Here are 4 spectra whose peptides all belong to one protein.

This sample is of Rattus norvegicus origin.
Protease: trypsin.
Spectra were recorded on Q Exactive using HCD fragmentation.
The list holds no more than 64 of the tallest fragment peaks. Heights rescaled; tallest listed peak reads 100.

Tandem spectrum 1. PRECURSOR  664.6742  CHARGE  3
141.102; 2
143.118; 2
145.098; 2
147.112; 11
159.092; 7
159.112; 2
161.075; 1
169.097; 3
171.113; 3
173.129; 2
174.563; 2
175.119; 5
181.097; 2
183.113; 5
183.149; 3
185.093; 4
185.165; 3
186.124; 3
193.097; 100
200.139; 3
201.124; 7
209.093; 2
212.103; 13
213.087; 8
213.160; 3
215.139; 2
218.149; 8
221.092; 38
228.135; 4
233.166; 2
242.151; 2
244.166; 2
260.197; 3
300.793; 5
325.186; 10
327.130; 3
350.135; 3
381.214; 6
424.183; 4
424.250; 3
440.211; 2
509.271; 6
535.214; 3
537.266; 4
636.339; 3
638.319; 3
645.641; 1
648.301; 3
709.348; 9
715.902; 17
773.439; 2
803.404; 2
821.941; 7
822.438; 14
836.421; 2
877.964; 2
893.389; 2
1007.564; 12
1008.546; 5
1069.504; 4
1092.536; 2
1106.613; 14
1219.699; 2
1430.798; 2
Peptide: GYEPDPNIVK(+57.02)LAEQYAK, 0.90
Peaks accounted for:
141.102; 2 "n/a"
143.118; 2 "n/a"
145.098; 2 "n/a"
147.112; 11 "y1"
159.092; 7 "n/a"
159.112; 2 "n/a"
161.075; 1 "n/a"
169.097; 3 "n/a"
171.113; 3 "n/a"
173.129; 2 "n/a"
174.563; 2 "n/a"
175.119; 5 "n/a"
181.097; 2 "n/a"
183.113; 5 "n/a"
183.149; 3 "n/a"
185.093; 4 "internal PD-CO"
185.165; 3 "internal IV-CO"
186.124; 3 "n/a"
193.097; 100 "a2"
200.139; 3 "y2-H2O"
201.124; 7 "y2-NH3"
209.093; 2 "n/a"
212.103; 13 "internal PN"
213.087; 8 "internal PD"
213.160; 3 "internal IV"
215.139; 2 "n/a"
218.149; 8 "y2"
221.092; 38 "b2"
228.135; 4 "internal NI"
233.166; 2 "n/a"
242.151; 2 "n/a"
244.166; 2 "n/a"
260.197; 3 "n/a"
300.793; 5 "n/a"
325.186; 10 "internal PNI"
327.130; 3 "internal DPN"
350.135; 3 "b3"
381.214; 6 "y3"
424.183; 4 "internal PDPN"
424.250; 3 "n/a"
440.211; 2 "internal DPNI"
509.271; 6 "y4"
535.214; 3 "n/a"
537.266; 4 "internal PDPNI"
636.339; 3 "n/a"
638.319; 3 "y5"
645.641; 1 "n/a"
648.301; 3 "n/a"
709.348; 9 "y6"
715.902; 17 "y12 2+"
773.439; 2 "n/a"
803.404; 2 "n/a"
821.941; 7 "y14 2+"
822.438; 14 "y7"
836.421; 2 "n/a"
877.964; 2 "y15-NH3 2+"
893.389; 2 "n/a"
1007.564; 12 "y8"
1008.546; 5 "n/a"
1069.504; 4 "n/a"
1092.536; 2 "n/a"
1106.613; 14 "y9"
1219.699; 2 "y10"
1430.798; 2 "y12"

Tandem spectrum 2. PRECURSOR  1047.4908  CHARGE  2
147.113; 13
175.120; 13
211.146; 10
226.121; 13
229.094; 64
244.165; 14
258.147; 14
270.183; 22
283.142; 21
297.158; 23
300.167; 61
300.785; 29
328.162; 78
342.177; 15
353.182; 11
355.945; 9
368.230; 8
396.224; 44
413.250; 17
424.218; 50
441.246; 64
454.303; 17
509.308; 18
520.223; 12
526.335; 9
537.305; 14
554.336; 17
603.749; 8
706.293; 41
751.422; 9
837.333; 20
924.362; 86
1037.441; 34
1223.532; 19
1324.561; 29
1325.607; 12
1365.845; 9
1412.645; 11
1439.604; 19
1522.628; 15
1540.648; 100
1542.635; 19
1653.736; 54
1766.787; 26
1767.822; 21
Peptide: GGNVLITDTWISMGQ(+0.98)EDEK, 0.95
Peaks accounted for:
147.113; 13 "y1"
175.120; 13 "n/a"
211.146; 10 "n/a"
226.121; 13 "n/a"
229.094; 64 "b3"
244.165; 14 "n/a"
258.147; 14 "y2-H2O"
270.183; 22 "n/a"
283.142; 21 "n/a"
297.158; 23 "n/a"
300.167; 61 "a4"
300.785; 29 "n/a"
328.162; 78 "b4"
342.177; 15 "n/a"
353.182; 11 "n/a"
355.945; 9 "n/a"
368.230; 8 "n/a"
396.224; 44 "n/a"
413.250; 17 "a5"
424.218; 50 "b5-NH3"
441.246; 64 "b5"
454.303; 17 "n/a"
509.308; 18 "n/a"
520.223; 12 "y4"
526.335; 9 "a6"
537.305; 14 "b6-NH3"
554.336; 17 "b6"
603.749; 8 "y10-NH3 2+"
706.293; 41 "y6"
751.422; 9 "n/a"
837.333; 20 "y7"
924.362; 86 "y8"
1037.441; 34 "y9"
1223.532; 19 "y10"
1324.561; 29 "y11"
1325.607; 12 "n/a"
1365.845; 9 "n/a"
1412.645; 11 "n/a"
1439.604; 19 "y12"
1522.628; 15 "y13-H2O"
1540.648; 100 "y13"
1542.635; 19 "n/a"
1653.736; 54 "y14"
1766.787; 26 "n/a"
1767.822; 21 "n/a"

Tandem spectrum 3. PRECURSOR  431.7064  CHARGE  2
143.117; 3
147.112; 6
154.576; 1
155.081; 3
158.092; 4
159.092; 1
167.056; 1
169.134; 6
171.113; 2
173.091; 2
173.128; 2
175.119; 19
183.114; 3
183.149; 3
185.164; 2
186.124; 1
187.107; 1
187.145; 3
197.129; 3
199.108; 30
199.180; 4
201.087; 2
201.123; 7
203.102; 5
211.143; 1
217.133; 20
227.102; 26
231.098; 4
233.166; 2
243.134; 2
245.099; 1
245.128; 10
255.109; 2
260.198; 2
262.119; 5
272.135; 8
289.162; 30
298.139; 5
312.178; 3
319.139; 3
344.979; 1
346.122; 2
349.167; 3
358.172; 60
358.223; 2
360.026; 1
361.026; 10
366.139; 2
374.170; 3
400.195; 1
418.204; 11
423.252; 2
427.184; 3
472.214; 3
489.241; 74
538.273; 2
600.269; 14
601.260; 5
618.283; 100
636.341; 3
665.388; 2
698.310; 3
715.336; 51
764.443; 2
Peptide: FPEAENR, 0.99
Peaks accounted for:
143.117; 3 "n/a"
147.112; 6 "n/a"
154.576; 1 "n/a"
155.081; 3 "n/a"
158.092; 4 "y1-NH3"
159.092; 1 "n/a"
167.056; 1 "n/a"
169.134; 6 "n/a"
171.113; 2 "n/a"
173.091; 2 "internal EA-CO"
173.128; 2 "n/a"
175.119; 19 "y1"
183.114; 3 "n/a"
183.149; 3 "n/a"
185.164; 2 "n/a"
186.124; 1 "n/a"
187.107; 1 "n/a"
187.145; 3 "n/a"
197.129; 3 "n/a"
199.108; 30 "internal PE-CO"
199.180; 4 "n/a"
201.087; 2 "internal EA"
201.123; 7 "n/a"
203.102; 5 "n/a"
211.143; 1 "n/a"
217.133; 20 "a2"
227.102; 26 "internal PE"
231.098; 4 "n/a"
233.166; 2 "n/a"
243.134; 2 "n/a"
245.099; 1 "n/a"
245.128; 10 "b2"
255.109; 2 "n/a"
260.198; 2 "n/a"
262.119; 5 "n/a"
272.135; 8 "y2-NH3"
289.162; 30 "y2"
298.139; 5 "internal PEA"
312.178; 3 "n/a"
319.139; 3 "n/a"
344.979; 1 "n/a"
346.122; 2 "n/a"
349.167; 3 "y6-H2O 2+"
358.172; 60 "y6 2+"
358.223; 2 "n/a"
360.026; 1 "n/a"
361.026; 10 "n/a"
366.139; 2 "n/a"
374.170; 3 "b3"
400.195; 1 "y3-H2O"
418.204; 11 "y3"
423.252; 2 "n/a"
427.184; 3 "internal PEAE"
472.214; 3 "y4-NH3"
489.241; 74 "y4"
538.273; 2 "n/a"
600.269; 14 "y5-H2O"
601.260; 5 "y5-NH3"
618.283; 100 "y5"
636.341; 3 "n/a"
665.388; 2 "n/a"
698.310; 3 "y6-NH3"
715.336; 51 "y6"
764.443; 2 "n/a"

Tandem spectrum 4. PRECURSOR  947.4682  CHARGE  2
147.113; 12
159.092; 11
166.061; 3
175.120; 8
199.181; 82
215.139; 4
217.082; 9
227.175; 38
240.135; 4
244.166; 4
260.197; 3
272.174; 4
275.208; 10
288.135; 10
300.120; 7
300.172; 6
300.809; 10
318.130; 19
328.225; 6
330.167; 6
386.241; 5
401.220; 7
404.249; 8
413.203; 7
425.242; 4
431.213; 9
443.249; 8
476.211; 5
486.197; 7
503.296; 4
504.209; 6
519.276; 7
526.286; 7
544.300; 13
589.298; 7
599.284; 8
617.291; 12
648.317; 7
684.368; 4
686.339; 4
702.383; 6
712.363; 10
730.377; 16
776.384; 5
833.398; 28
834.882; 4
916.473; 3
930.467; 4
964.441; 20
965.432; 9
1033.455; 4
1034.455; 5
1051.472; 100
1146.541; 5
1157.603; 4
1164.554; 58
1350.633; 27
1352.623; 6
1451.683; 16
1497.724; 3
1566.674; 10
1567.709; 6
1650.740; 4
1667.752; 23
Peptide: LITDTWISMGQEDEKK, 0.99
Peaks accounted for:
147.113; 12 "y1"
159.092; 11 "imm. W"
166.061; 3 "n/a"
175.120; 8 "n/a"
199.181; 82 "a2"
215.139; 4 "internal IT"
217.082; 9 "internal TD"
227.175; 38 "b2"
240.135; 4 "n/a"
244.166; 4 "n/a"
260.197; 3 "n/a"
272.174; 4 "internal WI-CO"
275.208; 10 "y2"
288.135; 10 "internal TW"
300.120; 7 "internal TDT-H2O"
300.172; 6 "internal WI"
300.809; 10 "n/a"
318.130; 19 "internal TDT"
328.225; 6 "b3"
330.167; 6 "internal ITD"
386.241; 5 "y3-H2O"
401.220; 7 "internal TWI"
404.249; 8 "y3"
413.203; 7 "n/a"
425.242; 4 "b4-H2O"
431.213; 9 "internal ITDT"
443.249; 8 "b4"
476.211; 5 "n/a"
486.197; 7 "n/a"
503.296; 4 "n/a"
504.209; 6 "internal TDTW"
519.276; 7 "y4"
526.286; 7 "b5-H2O"
544.300; 13 "b5"
589.298; 7 "n/a"
599.284; 8 "n/a"
617.291; 12 "n/a"
648.317; 7 "y5"
684.368; 4 "n/a"
686.339; 4 "n/a"
702.383; 6 "a6"
712.363; 10 "b6-H2O"
730.377; 16 "b6"
776.384; 5 "y6"
833.398; 28 "y7"
834.882; 4 "n/a"
916.473; 3 "n/a"
930.467; 4 "n/a"
964.441; 20 "y8"
965.432; 9 "n/a"
1033.455; 4 "y9-H2O"
1034.455; 5 "y9-NH3"
1051.472; 100 "y9"
1146.541; 5 "y10-H2O"
1157.603; 4 "n/a"
1164.554; 58 "y10"
1350.633; 27 "y11"
1352.623; 6 "n/a"
1451.683; 16 "y12"
1497.724; 3 "n/a"
1566.674; 10 "n/a"
1567.709; 6 "n/a"
1650.740; 4 "y14-NH3"
1667.752; 23 "y14"

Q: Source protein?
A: Ornithine transcarbamylase, mitochondrial (Otc, P00481).

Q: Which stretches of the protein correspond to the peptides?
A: GYEPDPNIVKLAEQYAK (222-238), GGNVLITDTWISMGQEDEK (256-274), LITDTWISMGQEDEKK (260-275), FPEAENR (324-330).

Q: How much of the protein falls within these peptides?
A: The covered part amounts to 44 of 354 residues (12%).